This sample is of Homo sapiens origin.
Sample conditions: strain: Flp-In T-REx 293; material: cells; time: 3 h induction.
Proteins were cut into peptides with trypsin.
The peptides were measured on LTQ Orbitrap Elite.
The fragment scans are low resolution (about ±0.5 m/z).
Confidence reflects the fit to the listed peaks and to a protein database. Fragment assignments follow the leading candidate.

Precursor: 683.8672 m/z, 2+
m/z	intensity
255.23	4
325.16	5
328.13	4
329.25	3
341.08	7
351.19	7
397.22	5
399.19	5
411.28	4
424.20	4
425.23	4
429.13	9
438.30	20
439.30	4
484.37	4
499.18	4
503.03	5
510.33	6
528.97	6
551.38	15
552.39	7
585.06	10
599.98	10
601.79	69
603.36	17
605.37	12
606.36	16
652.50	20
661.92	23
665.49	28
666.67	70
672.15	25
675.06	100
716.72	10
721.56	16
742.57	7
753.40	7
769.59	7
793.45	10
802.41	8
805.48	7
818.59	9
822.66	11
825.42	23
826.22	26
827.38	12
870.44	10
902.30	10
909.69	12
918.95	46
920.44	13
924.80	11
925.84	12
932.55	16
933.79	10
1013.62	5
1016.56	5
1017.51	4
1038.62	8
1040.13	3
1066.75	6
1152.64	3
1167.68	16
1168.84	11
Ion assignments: 351.19 (y3 +GLR[Label:13C(6)]), 438.30 (y4 +S), 551.38 (y5 +L), 721.56 (y7 +GL), 822.66 (y8 +T), 909.69 (y9 +S), 1038.62 (y10 +E), 1167.68 (y11 +E), 329.25 (b3 +AQE), 1016.56 (b10), 805.48 (y8-NH3), 675.06 (p-H2O^2), 439.30 (y4+i), 552.39 (y5+i), 1017.51 (b10+i), 1168.84 (y11+i)
Peptide: AQEESTGLLSGLR[Label:13C(6)], probability 99%
Modified residues: a heavy SILAC label on R13
Chemical formula: C50[13C]6H97N17O22
Precursor mass error: +0.2 ppm
Cleavages seen: 8 of 12
Taxon: Homo sapiens